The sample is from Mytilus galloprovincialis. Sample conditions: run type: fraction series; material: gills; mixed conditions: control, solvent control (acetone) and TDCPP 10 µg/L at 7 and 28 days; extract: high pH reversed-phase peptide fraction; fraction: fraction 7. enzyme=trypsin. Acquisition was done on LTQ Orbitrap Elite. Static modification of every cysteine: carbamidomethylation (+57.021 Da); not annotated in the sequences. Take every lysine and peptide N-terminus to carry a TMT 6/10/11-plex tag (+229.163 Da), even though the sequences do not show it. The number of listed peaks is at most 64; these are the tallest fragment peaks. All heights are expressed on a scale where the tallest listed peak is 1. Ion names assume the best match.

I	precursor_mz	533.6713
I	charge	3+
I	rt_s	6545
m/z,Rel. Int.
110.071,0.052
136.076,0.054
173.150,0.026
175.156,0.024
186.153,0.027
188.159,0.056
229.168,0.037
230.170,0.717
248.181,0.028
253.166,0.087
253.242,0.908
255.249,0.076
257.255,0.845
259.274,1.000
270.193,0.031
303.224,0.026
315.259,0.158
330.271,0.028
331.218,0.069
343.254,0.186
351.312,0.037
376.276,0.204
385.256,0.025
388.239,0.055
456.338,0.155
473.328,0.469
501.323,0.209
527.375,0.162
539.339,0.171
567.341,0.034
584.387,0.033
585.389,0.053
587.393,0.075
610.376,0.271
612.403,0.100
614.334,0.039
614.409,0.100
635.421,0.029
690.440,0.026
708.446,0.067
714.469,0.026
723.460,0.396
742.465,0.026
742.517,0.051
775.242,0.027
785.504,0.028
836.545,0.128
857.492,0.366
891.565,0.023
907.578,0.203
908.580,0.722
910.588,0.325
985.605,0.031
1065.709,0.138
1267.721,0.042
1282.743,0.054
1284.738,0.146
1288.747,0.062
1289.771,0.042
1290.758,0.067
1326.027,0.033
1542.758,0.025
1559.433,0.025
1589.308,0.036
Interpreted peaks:
376.276	y1
473.328	y2
742.517	y4
985.605	y6
331.218	b1
388.239	b2
501.323	b3
614.409	b4
742.465	b5
857.492	b6
612.403	y3-NH3
303.224	a1
714.469	a5
230.170	whole tag
Possible sequences:
1. TGILQDIRPK - almost certain
Formula: C66[13C]8H129N17[15N]2O19
Precursor error: -0.0 ppm
Share of listed intensity explained: 25%
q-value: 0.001
Protein match: Uncharacterized protein (MGAL_10B091031, A0A8B6BW23)
Position in protein: 171-180
Species: Mytilus galloprovincialis
Stretches of unproven order: I7-R8